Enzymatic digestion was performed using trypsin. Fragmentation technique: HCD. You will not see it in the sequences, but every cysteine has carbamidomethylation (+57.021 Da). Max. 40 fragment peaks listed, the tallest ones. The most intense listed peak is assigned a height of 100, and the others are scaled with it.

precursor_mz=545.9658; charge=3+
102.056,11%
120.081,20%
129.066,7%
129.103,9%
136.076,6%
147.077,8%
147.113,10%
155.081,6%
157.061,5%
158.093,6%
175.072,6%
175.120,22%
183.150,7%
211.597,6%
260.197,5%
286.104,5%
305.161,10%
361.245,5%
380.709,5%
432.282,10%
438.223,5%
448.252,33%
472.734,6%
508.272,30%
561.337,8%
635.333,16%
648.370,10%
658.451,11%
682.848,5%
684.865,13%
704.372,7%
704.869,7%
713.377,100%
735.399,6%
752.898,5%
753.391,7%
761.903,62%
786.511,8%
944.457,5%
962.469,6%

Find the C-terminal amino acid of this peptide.
R, arginine.

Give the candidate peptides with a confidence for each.
LPGVSRSGFSSISVSR
Match probability: 99%
Close rivals: -

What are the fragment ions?
120.081 imm F, 147.077 SS-CO internal, 155.081 PG internal, 157.061 SS-H2O internal, 158.093 y1-NH3, 175.072 SS internal, 175.120 y1, 183.150 a2, 448.252 y4, 508.272 y15+++, 561.337 y5, 635.333 y12++, 648.370 y6, 684.865 y13++, 704.372 y14-H2O++, 704.869 y14-NH3++, 713.377 y14++, 735.399 y7, 752.898 y15-H2O++, 753.391 y15-NH3++, 761.903 y15++